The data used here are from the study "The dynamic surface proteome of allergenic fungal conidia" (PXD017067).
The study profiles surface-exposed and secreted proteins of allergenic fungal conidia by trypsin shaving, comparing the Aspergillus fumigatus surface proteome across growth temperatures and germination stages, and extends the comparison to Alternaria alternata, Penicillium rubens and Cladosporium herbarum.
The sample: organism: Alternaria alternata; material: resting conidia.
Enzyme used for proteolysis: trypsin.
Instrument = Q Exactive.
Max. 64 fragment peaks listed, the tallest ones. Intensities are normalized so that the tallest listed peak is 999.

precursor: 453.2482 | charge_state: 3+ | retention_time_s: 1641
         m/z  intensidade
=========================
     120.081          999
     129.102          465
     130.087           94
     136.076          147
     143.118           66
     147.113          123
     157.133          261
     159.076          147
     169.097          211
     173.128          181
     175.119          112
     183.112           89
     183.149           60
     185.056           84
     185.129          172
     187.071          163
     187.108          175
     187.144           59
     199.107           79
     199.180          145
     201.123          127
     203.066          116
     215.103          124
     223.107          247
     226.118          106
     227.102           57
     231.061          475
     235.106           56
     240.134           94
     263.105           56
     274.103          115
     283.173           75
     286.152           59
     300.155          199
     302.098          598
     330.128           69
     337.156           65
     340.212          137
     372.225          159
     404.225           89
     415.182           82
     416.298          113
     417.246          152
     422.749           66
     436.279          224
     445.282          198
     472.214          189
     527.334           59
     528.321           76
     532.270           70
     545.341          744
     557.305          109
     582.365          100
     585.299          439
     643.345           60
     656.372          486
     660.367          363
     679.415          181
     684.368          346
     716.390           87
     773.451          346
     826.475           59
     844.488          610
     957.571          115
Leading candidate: VDDALALDERIK 0.99
Modified residues: none
Molecular formula: C58H100N16O21
Calculated monoisotopic mass: 1356.7249 Da
Error: -1.6 ppm
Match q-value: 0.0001
Measured neutral mass: 1356.723 Da
Peak labels: 545.341 [y4]; 844.488 [y7]; 302.098 [int DDA]; 129.102 [y1-H2O]; 660.367 [y5]; 773.451 [y6]; 300.155 [int DAL]; 187.108 [a2]; 215.103 [b2]; 147.113 [y1]; 957.571 [y8]; 416.298 [y3]; 130.087 [y1-NH3]; 415.182 [int DDAL]; 330.128 [b3]; 422.749 [y7^2]; 643.345 [y5-NH3]; 527.334 [y4-H2O]; 826.475 [y7-H2O]